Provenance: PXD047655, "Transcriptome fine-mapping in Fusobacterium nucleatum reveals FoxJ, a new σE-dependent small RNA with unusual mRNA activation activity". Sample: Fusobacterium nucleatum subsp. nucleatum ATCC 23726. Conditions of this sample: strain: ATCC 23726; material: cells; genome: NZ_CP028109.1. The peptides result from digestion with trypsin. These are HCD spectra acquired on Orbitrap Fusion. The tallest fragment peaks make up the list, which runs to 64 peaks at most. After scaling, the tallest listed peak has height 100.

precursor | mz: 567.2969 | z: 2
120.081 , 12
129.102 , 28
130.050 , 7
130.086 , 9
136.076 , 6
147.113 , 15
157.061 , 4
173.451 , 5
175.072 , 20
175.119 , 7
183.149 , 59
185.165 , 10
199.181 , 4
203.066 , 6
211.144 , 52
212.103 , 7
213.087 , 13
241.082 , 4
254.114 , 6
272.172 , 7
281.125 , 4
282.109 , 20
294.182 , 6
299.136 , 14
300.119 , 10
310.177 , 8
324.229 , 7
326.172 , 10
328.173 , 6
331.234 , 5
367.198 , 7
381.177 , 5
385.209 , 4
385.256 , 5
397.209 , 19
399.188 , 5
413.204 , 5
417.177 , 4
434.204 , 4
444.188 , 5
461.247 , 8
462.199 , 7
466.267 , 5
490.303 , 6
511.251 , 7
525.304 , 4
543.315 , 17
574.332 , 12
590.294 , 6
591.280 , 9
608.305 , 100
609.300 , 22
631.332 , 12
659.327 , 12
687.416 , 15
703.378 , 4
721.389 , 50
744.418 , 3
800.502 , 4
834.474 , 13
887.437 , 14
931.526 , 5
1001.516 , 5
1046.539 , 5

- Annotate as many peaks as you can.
  129.102 y1-18 | 130.086 y1-17 | 136.076 immonium Y | 147.113 y1 | 175.072 a2 | 183.149 int PI-28 | 203.066 b2 | 211.144 int PI | 212.103 int PN | 281.125 int PNS-18 | 282.109 b3-18 | 299.136 int PNS | 300.119 b3 | 310.177 y2 | 324.229 int PII | 385.209 a4 | 397.209 y3 | 413.204 b4 | 462.199 int PNSY | 466.267 y8(2+) | 511.251 y4 | 590.294 y5-18 | 591.280 y5-17 | 608.305 y5 | 703.378 y6-18 | 721.389 y6 | 834.474 y7 | 931.526 y8

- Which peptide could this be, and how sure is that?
  DSPIIPNSYK
Chance of being right: 99%

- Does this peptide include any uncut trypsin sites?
  Zero missed sites.